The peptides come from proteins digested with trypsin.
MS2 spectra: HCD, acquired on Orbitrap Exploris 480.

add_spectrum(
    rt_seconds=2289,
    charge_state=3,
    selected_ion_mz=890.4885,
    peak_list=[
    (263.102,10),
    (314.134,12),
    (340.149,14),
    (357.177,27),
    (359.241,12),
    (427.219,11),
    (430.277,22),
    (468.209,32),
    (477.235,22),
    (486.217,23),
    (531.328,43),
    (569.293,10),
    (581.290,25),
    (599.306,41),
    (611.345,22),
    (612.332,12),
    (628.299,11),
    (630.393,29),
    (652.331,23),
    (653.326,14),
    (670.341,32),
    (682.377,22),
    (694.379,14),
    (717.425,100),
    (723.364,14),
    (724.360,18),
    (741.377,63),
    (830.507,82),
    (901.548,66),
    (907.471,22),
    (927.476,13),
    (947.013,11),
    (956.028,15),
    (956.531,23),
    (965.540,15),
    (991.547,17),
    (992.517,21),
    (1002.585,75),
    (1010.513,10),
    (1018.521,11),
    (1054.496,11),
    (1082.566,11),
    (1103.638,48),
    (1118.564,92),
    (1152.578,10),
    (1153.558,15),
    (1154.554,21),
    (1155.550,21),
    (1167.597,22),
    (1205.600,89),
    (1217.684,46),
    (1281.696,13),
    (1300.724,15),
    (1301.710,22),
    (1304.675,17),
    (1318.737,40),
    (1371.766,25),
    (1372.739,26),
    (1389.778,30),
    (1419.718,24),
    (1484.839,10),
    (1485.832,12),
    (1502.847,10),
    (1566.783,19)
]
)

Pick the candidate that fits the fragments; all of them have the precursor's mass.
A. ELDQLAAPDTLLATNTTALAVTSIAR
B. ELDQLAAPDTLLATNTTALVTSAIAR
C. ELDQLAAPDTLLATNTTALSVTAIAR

C
Counting the matched b and y ions gives 17 for A, 18 for B and 20 for C.

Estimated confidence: probable, 90%
Ions assigned: 359.241: y3 | 430.277: y4 | 531.328: y5 | 630.393: y6 | 717.425: y7 | 830.507: y8 | 901.548: y9 | 1002.585: y10 | 1103.638: y11 | 1217.684: y12 | 1318.737: y13 | 1389.778: y14 | 1502.847: y15 | 486.217: b4 | 599.306: b5 | 670.341: b6 | 741.377: b7 | 1054.496: b10 | 1167.597: b11 | 1566.783: b15 | 1300.724: y13-H2O | 1301.710: y13-NH3 | 1371.766: y14-H2O | 1372.739: y14-NH3 | 1484.839: y15-H2O | 1485.832: y15-NH3 | 956.028: y19-H2O^2 | 956.531: y19-NH3^2 | 991.547: y20-H2O^2 | 340.149: b3-H2O | 468.209: b4-H2O | 581.290: b5-H2O | 652.331: b6-H2O | 653.326: b6-NH3 | 723.364: b7-H2O | 724.360: b7-NH3 | 314.134: internal PDT | 357.177: internal LDQ | 427.219: internal PDTL
Likely co-fragmented peptide: TLFDVSPNPYMLLDR (2+, m/z 890.95): 477.235: b4 | 907.471: y7 | 1118.564: y9 | 1205.600: y10